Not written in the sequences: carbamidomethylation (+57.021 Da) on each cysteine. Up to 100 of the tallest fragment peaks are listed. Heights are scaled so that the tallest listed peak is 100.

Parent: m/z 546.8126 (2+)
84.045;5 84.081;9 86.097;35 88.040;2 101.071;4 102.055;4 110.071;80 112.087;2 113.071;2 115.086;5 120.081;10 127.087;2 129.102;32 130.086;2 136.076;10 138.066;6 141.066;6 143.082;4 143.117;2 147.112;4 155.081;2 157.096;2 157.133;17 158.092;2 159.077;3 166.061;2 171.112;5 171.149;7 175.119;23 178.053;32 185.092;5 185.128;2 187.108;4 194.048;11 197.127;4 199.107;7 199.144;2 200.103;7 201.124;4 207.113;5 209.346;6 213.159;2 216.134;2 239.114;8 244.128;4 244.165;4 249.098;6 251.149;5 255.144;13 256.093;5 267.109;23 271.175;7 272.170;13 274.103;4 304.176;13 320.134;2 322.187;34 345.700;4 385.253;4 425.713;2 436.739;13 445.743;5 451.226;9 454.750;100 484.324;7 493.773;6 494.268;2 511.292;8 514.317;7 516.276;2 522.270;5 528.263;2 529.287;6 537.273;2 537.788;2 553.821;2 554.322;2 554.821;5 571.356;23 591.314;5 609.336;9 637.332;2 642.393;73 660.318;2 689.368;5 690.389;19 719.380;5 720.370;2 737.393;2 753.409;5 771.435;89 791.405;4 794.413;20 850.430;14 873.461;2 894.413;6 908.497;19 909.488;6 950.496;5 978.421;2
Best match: ALHEASVLPR
Assignment confidence: 99%
Alternatives: none in contention
Calculated mass: 1091.6087 Da; Mass error: +1.7 ppm; Backbone bonds with an ion: 9 of 9; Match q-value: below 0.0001; Order not shown by the fragments: none
Identified fragments:
454.750  y8++
771.435  y7
110.071  imm(H)
642.393  y6
86.097  imm(L/I)
322.187  b3
267.109  internal-HE
175.119  y1
571.356  y5
908.497  y8
157.133  a2
304.176  b3-H2O
255.144  y2-NH3
272.170  y2
451.226  b4
239.114  internal-HE-CO
511.292  y9++
484.324  y4
249.098  internal-HE-H2O
141.066  internal-AS-H2O
522.270  b5
84.045  imm(E-H2O)
251.149  internal-LH
445.743  y8-H2O++
385.253  y3
102.055  imm(E)
187.108  internal-SV
159.077  internal-AS
494.268  a5
112.087  imm(R-NH3)
213.159  internal-VL
158.092  y1-NH3
185.128  b2

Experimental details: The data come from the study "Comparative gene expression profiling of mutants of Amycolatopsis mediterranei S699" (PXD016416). Sample origin: Amycolatopsis mediterranei S699. Cells lysed in SDS/DTT buffer with heat-freeze cycles and bead beating, acetone/TCA precipitation, trypsin digestion (in-solution or in-gel), nanoLC C18 reversed-phase with data-dependent MS/MS on an Orbitrap. The protease used was trypsin. Data were collected on Q Exactive.